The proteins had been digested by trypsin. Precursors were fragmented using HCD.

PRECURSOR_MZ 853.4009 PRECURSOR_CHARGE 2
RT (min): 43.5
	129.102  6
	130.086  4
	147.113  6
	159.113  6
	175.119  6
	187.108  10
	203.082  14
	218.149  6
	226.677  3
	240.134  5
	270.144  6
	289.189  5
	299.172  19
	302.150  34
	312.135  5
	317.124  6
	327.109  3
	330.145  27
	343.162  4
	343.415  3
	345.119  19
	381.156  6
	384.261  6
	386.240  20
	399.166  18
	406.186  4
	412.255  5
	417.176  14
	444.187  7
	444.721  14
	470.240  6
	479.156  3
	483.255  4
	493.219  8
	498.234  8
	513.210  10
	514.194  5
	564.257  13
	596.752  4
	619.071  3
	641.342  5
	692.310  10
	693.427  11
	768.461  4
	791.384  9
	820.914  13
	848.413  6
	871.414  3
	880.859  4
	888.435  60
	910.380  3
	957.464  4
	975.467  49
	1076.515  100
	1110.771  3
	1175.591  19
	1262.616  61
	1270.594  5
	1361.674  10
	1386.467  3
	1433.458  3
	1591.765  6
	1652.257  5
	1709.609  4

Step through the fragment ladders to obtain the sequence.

The uncharged mass of the precursor at m/z 853.4009 (2+) is 1704.787 Da.

y series, C-terminal residue first, counted from water plus a proton (19.018):
y1 175.119: +156.101 = R
y3 406.186: +231.067 = possibly A + C(+57.02) (order not shown)
y4 493.219: +87.033 = S
y5 564.257: +71.038 = A
y6 692.310: +128.053 = Q
y7 791.384: +99.074 = V
y8 888.435: +97.051 = P
y9 975.467: +87.032 = S
y10 1076.515: +101.048 = T
y11 1175.591: +99.076 = V
y12 1262.616: +87.025 = S
y13 1361.674: +99.058 = V
Final y -> MH+: 344.12 = an unread stretch

The b ions, taken from the N-terminus, build up from a proton (1.007):
b? 345.119: +344.112 = an unread stretch
b? 444.187: +99.068 = V

What the steps support is {344.112}VSVTSPVQAS{231.067}R; they leave the rest open.

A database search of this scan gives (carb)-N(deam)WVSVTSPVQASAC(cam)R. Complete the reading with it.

344.112: (carb)-N(deam)W, 344.112 by calculation
231.067: AC(cam), 231.068 by calculation
Peptide mass: 1704.789 Da (calculated).

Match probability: 0.99
Fragment matches: int VS-CO = 159.113; y1 = 175.119; int VS = 187.108; int VQA = 299.172; a2 = 317.124; b2-H2O = 327.109; b2 = 345.119; y3 = 406.186; b3 = 444.187; y8²⁺ = 444.721; int PVQAS = 483.255; y4 = 493.219; b4-H2O = 513.210; b4-NH3 = 514.194; y5 = 564.257; y6 = 692.310; y7 = 791.384; y8-NH3 = 871.414; y8 = 888.435; y9-H2O = 957.464; y9 = 975.467; y10 = 1076.515; y11 = 1175.591; y12 = 1262.616; y13 = 1361.674